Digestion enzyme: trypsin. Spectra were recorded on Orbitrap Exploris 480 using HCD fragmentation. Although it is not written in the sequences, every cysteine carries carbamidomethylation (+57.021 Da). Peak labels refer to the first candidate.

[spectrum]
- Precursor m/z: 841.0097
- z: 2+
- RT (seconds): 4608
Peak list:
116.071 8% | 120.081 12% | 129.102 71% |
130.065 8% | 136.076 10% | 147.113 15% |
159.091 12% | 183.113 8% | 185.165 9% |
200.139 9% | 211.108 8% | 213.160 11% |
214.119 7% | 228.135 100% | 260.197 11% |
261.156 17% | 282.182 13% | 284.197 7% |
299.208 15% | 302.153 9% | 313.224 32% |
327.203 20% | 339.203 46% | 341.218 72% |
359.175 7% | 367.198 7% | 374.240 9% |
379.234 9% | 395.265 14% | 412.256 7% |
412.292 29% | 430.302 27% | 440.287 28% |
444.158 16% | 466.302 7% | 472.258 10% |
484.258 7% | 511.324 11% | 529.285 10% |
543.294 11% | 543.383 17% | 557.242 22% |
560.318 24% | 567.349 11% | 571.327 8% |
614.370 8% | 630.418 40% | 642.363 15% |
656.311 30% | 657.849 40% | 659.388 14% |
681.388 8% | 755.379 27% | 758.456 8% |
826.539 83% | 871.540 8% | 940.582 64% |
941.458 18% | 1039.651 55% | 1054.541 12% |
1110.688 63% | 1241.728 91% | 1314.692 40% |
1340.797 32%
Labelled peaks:
m/z 147.113: y1
m/z 260.197: y2
m/z 430.302: y4
m/z 543.383: y5
m/z 630.418: y6
m/z 826.539: y8
m/z 940.582: y9
m/z 1039.651: y10
m/z 1110.688: y11
m/z 1241.728: y12
m/z 1340.797: y13
m/z 228.135: b3
m/z 341.218: b4
m/z 440.287: b5
m/z 571.327: b6
m/z 642.363: b7
m/z 129.102: y1-18
m/z 412.292: y4-18
m/z 511.324: y10-18(2+)
m/z 200.139: a3
m/z 313.224: a4
m/z 614.370: a7
m/z 185.165: int LV-28
m/z 213.160: int LV
m/z 214.119: int VN
m/z 284.197: int GLL
m/z 302.153: int VMA
m/z 567.349: int PVSLGL
Best match: GGLLVMAVNPVSLGLLK
Conf.: high
Next best: nothing close
PTMs: none; Calculated mass: 1680.0008 Da; Error: +2.4 ppm; Backbone bonds with an ion: 12 of 16; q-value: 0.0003; Order not fixed by the main ion series: G1-L3, P10-V11, G14-L15